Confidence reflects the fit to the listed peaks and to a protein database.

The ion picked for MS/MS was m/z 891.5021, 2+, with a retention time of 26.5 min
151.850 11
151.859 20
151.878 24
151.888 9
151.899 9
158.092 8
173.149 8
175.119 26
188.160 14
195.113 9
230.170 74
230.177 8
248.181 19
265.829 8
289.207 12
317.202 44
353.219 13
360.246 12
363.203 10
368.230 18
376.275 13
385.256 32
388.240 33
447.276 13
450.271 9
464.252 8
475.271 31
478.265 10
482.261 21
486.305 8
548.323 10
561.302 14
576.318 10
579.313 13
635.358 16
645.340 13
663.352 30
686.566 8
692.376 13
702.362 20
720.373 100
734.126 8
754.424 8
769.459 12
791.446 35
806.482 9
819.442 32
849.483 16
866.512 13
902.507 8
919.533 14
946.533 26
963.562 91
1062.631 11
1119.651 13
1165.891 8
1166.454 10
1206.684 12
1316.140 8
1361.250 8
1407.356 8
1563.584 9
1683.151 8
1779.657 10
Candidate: (tmt)-SASTSGVPPPSVTPLR (99%)
Elemental formula: C75[13C]4H133N20[15N]O25; Theoretical neutral mass: 1780.9886 Da; Precursor mass error: +0.6 ppm; Cleavages seen: 12 of 15; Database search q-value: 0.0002
Peak identities: 158.092 = y1-NH3; 175.119 = y1; 195.113 = internal PP; 230.170 = whole tag; 289.207 = a1; 317.202 = b1; 360.246 = a2; 368.230 = y3-NH3; 385.256 = y3; 388.240 = b2; 447.276 = a3; 475.271 = b3; 478.265 = internal PPPSV; 482.261 = internal PPSVT; 486.305 = y4; 548.323 = a4; 576.318 = b4; 579.313 = internal PPPSVT; 635.358 = a5; 645.340 = b5-H2O; 663.352 = b5; 692.376 = a6; 702.362 = b6-H2O; 720.373 = b6; 769.459 = y7; 791.446 = a7; 819.442 = b7; 849.483 = y8-NH3; 866.512 = y8; 946.533 = y9-NH3; 963.562 = y9; 1062.631 = y10; 1119.651 = y11; 1206.684 = y12

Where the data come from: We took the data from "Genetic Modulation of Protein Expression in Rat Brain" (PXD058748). The sample under study is from Rattus norvegicus. Sample details: material: whole brain. Protein cleavage by trypsin. The mass spectrometer used was Orbitrap Fusion, with HCD as the fragmentation method.